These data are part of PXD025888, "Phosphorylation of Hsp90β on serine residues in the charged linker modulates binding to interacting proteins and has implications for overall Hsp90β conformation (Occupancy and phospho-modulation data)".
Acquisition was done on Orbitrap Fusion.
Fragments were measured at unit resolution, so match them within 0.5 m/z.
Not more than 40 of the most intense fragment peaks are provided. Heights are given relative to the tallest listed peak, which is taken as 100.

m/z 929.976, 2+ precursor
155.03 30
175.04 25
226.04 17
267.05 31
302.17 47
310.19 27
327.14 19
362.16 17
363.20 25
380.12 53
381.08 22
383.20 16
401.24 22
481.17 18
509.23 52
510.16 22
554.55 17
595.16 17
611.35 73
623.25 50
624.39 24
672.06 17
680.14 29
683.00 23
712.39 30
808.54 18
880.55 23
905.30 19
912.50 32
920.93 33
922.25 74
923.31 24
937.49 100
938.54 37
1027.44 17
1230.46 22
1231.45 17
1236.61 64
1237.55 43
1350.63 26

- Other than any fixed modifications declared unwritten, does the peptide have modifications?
  Affirmative: a heavy SILAC label on K16.

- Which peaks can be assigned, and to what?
  155.03,y1 +K(+8.01)
302.17,y2 +F
401.24,y3 +V
611.35,y5 +PL
712.39,y6 +T
937.49,y8 +PQ
1236.61,y11 +PSD
1350.63,y12 +N
380.12,b3 +LEH
509.23,b4 +E
623.25,b5 +N
922.25,b8 +PSD
383.20,y3-H2O
226.04,b2-NH3
362.16,b3-H2O
905.30,b8-NH3
1230.46,b11-H2O
481.17,a4
595.16,a5
920.93,precursor-H2O++
510.16,b4 isotope
624.39,b5 isotope
923.31,b8 isotope
938.54,y8 isotope
1237.55,y11 isotope

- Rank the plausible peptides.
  {"LEHENPSDPQTPLVFK(+8.01)": "secure"}